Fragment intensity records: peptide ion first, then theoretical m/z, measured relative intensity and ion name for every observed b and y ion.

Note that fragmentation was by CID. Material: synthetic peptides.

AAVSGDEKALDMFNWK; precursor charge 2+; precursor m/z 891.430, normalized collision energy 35
329.182 3 b4
333.192 10 y2
386.203 2 b5
447.235 14 y3
501.230 9 b6
529.262 3 b11++
576.797 1 y9++
594.303 18 y4
630.273 10 b7
641.318 6 y10++
668.316 2 b13++
698.832 3 y11++
725.344 100 y5
727.343 17 y12++
758.368 10 b8
770.859 55 y13++
818.377 16 b15++
820.393 43 y14++
829.405 23 b9
840.371 37 y6
855.911 7 y15++
942.489 24 b10
953.455 28 y7
1024.492 54 y8
1057.516 82 b11
1152.587 25 y9
1188.557 12 b12
1281.630 28 y10
1335.625 18 b13
1396.657 6 y11
1449.668 21 b14
1453.678 10 y12
1540.710 12 y13
1635.747 7 b15

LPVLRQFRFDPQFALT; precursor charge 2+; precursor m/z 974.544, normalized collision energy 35
505.817 3 b8++
579.314 4 y5
636.864 100 b10++
676.366 29 y6
749.420 2 b12++
819.941 1 y13++
822.954 3 b13++
854.525 1 b7
858.473 7 b14++
869.475 1 y14++
915.015 16 b15++
1010.626 3 b8
1157.694 2 b9
1272.721 86 b10
1369.690 2 y11

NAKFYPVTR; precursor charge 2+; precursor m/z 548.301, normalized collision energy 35
175.119 1 y1
186.087 2 b2
231.129 2 b4++
276.167 2 y2
314.182 6 b3
375.235 1 y3
455.761 62 y7++
461.251 23 b4
472.288 26 y4
491.279 14 y8++
624.314 12 b5
635.351 55 y5
782.420 100 y6
820.435 2 b7
910.515 9 y7
921.483 2 b8

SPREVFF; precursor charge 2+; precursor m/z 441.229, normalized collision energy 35
166.086 44 y1
313.155 35 y2
341.193 2 b3
358.690 16 b6++
397.713 2 y6++
412.223 1 y3
470.236 2 b4
569.304 44 b5
697.367 1 y5
716.373 100 b6

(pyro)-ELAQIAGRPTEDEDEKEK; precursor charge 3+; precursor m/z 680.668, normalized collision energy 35
296.160 5 b3
389.185 2 y6++
404.250 1 y3
424.219 19 b4
510.285 2 b10++
533.293 3 y4
537.303 18 b5
608.340 5 b6
610.270 5 y10++
648.320 3 y5
665.362 1 b7
688.320 2 y11++
716.831 48 y12++
752.350 100 y13++
754.355 1 b14++
777.362 2 y6
808.892 59 y14++
821.463 4 b8
872.921 6 y15++
892.389 5 y7
908.440 1 y16++
947.445 4 b17++
1219.532 1 y10

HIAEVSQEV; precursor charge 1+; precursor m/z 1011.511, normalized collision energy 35
322.187 2 b3
451.230 12 b4
550.298 35 b5
561.288 2 y5
637.330 15 b6
690.330 1 y6
761.368 9 y7
765.389 38 b7
894.432 100 b8

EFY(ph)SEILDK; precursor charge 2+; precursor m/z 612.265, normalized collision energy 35
244.658 2 y4++
262.140 46 y2
277.118 1 b2
375.224 100 y3
474.210 6 y7++
488.308 25 y4
520.148 1 b3
547.744 10 y8++
617.350 5 y5
704.383 19 y6
849.307 1 b6
947.412 18 y7
1077.418 1 b8

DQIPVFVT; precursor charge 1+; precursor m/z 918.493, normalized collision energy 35
357.177 1 b3
553.298 4 b5
562.324 42 y5
675.408 4 y6
700.366 19 b6
799.435 100 b7

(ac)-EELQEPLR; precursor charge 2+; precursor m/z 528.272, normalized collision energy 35
175.119 23 y1
288.203 10 y2
301.103 20 b2
378.224 3 y6++
385.256 45 y3
414.187 48 b3
442.745 47 y7++
514.298 100 y4
542.246 20 b4
642.357 48 y5
671.288 32 b5
755.441 14 y6
768.341 4 b6
881.425 17 b7
884.484 11 y7